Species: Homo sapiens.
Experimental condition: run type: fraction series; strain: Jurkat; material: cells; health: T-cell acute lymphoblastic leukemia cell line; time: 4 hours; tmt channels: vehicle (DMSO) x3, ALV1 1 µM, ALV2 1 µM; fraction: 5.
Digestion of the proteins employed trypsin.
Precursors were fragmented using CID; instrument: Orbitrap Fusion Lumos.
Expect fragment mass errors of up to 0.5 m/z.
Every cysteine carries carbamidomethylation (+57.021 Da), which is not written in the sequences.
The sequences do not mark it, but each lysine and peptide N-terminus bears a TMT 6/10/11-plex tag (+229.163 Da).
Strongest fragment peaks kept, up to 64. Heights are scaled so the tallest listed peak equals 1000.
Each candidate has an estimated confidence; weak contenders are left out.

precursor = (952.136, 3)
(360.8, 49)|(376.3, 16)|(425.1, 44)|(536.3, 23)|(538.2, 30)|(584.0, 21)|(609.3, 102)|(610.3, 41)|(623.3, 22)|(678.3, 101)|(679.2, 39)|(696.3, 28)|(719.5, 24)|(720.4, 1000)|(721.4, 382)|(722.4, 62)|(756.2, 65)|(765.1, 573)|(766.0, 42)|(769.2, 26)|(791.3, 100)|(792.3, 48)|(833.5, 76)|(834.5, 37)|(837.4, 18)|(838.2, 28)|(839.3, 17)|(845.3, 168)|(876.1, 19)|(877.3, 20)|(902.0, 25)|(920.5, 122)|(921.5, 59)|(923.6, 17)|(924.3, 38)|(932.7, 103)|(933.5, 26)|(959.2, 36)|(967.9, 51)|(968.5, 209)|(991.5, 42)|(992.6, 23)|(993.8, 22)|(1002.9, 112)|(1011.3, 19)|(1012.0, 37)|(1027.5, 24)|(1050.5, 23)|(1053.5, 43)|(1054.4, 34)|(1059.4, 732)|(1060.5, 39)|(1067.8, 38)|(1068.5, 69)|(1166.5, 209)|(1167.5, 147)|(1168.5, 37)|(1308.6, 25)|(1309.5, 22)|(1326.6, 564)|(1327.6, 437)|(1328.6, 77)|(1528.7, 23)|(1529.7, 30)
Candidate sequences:
1. SYEIDSEICPPDDLASLPSCK: secure
Molecular formula: C117[13C]8H198N26[15N]2O43S2
Share of listed intensity explained: 78%
Protein's organism: Homo sapiens
Observed mass: 2853.386 Da
Assignments: 376.3 [y1+], 536.3 [y2+], 623.3 [y3+], 720.4 [y4+], 360.8 [y4++], 833.5 [y5+], 920.5 [y6+], 991.5 [y7+], 1528.7 [y12+], 765.1 [y12++], 845.3 [y13++], 609.3 [b3+], 722.4 [b4+], 837.4 [b5+], 1053.5 [b7+], 1166.5 [b8+], 1326.6 [b9+], 932.7 [b14++], 967.9 [b15++], 1308.6 [b9-H2O+], 1059.4 [b17-H2O++], 1002.9 [b16-H2O++ or b16-NH3++], 721.4 [y4+ 13C], 834.5 [y5+ 13C], 921.5 [y6+ 13C], 992.6 [y7+ 13C], 1054.4 [b7+ 13C], 1167.5 [b8+ 13C], 1309.5 [b9-H2O+ 13C], 1327.6 [b9+ 13C]